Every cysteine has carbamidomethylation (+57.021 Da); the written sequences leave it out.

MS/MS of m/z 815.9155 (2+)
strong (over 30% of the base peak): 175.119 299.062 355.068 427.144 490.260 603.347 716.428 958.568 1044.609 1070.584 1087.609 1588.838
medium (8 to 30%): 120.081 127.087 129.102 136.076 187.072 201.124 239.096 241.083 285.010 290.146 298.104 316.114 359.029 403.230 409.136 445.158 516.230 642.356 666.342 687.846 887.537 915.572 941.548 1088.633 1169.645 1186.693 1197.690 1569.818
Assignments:
m/z 175.119: y1
m/z 290.146: y2
m/z 403.230: y3
m/z 490.260: y4
m/z 603.347: y5
m/z 716.428: y6
m/z 887.537: y7
m/z 958.568: y8
m/z 1087.609: y9
m/z 187.072: b2
m/z 316.114: b3
m/z 445.158: b4
m/z 941.548: y8-17
m/z 1070.584: y9-17
m/z 1169.645: y10-17
m/z 298.104: b3-18
m/z 427.144: b4-18
m/z 201.124: internal IS
Candidate sequences:
1. EGEEVEAK(+43.01)IISIDR (fairly high, 90%)
PTMs: carbamylation on K8
Theoretical neutral mass: 1629.8210 Da
Precursor mass error: -2.8 ppm
Share of listed intensity explained: 50%
Cleavages seen: 12 of 13
Protein: Small ribosomal subunit protein bS1 (rpsA, Q9HZ71)
Residues: 497-510
Protein's organism: Pseudomonas aeruginosa
Measured neutral mass: 1629.816 Da
Order not fixed by the main ion series: E1-G2

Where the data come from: This one is from Pseudomonas aeruginosa BWHPSA046. Experimental condition: strain: PAO1; material: total cell lysate; extract: streptavidin enrichment of desthiobiotin-clicked proteins. The protease used was trypsin. Instrument for these spectra: Q Exactive Plus. Fragment m/z values are singly charged equivalents where a charge could be assigned, and as recorded otherwise.